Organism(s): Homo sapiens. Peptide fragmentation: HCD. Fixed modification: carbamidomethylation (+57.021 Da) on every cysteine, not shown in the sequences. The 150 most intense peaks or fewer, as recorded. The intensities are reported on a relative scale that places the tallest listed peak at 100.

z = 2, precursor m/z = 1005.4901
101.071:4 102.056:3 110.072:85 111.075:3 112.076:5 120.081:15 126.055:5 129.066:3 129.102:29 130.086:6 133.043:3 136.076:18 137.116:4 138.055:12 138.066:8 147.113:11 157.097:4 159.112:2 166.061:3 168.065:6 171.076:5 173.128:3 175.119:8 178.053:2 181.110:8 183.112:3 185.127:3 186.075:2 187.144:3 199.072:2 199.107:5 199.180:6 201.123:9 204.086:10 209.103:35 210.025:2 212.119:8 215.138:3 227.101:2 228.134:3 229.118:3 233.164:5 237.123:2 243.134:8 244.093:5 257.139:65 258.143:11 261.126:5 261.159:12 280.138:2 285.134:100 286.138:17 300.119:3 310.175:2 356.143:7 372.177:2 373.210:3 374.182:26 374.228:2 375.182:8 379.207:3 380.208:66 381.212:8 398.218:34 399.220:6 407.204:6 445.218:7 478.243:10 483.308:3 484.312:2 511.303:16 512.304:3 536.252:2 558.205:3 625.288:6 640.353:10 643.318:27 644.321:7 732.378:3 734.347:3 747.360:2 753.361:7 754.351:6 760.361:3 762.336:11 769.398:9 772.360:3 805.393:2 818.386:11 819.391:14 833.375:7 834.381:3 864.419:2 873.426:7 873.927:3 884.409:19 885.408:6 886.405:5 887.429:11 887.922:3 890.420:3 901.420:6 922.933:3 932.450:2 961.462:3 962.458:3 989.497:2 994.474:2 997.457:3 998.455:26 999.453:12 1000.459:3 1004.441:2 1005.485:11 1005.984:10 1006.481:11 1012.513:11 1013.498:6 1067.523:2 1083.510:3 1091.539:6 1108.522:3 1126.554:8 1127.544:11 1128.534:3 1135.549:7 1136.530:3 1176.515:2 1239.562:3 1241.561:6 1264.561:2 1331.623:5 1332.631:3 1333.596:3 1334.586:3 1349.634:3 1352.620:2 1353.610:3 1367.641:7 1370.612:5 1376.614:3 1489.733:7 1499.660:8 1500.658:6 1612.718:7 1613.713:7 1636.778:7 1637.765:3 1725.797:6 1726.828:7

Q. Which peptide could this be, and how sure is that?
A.
  HFLLEEDKPEEPTAHAF (near certain, 99%)

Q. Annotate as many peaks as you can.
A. immonium E = 102.06, immonium H = 110.07, immonium H 13C = 111.08, immonium F = 120.08, internal AH-CO = 181.11, internal PT = 199.11, internal AH = 209.10, internal LE-CO = 215.14, internal PE = 227.10, internal FL-CO = 233.16, y2 = 237.12, internal LE = 243.13, a2 = 257.14, a2 13C = 258.14, internal FL = 261.16, internal AHA = 280.14, b2 = 285.13, b2 13C = 286.14, internal PEE = 356.14, internal LEE = 372.18, y3 = 374.18, y3 13C = 375.18, b3-H2O = 380.21, b3-H2O 13C = 381.21, b3 = 398.22, b3 13C = 399.22, internal PTAH = 407.20, y4 = 445.22, internal PTAHA = 478.24, a4 = 483.31, b4 = 511.30, b4 13C = 512.30, b5 = 640.35, y6 = 643.32, y6 13C = 644.32, y7-H2O = 754.35, b6 = 769.40, y7 = 772.36, b7 = 884.41, b7 13C = 885.41, b7 13C2 = 886.41, b15 2+ = 887.43, y8 = 901.42, b16 2+ = 922.93, y9 = 998.46, y9 13C = 999.45, y9 13C2 = 1000.46, prec 2+ = 1005.49, prec 2+ 13C = 1005.98, prec 2+ 13C2 = 1006.48, b8 = 1012.51, b9-H2O = 1091.54, y10-H2O = 1108.52, y10 = 1126.55, y11 = 1241.56, b11-H2O = 1349.63, y12-H2O = 1352.62, y12-NH3 = 1353.61, b11 = 1367.64, y12 = 1370.61, y13 = 1499.66, y13 13C = 1500.66, y14 = 1612.72, y14 13C = 1613.71, b14 = 1636.78, y15 = 1725.80

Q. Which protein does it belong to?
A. Fatty acid synthase (FASN, P49327), residues 1516 to 1532.

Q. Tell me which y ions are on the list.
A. y2, y3, y4, y6, y7, y8, y9, y10, y11, y12, y13, y14 and y15.

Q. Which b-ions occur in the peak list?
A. b2, b3, b4, b5, b6, b7, b8, b11, b14, b15 and b16.

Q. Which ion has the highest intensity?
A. That peak, m/z 285.134, is b2: the first 2 residues (HF), charge 1+.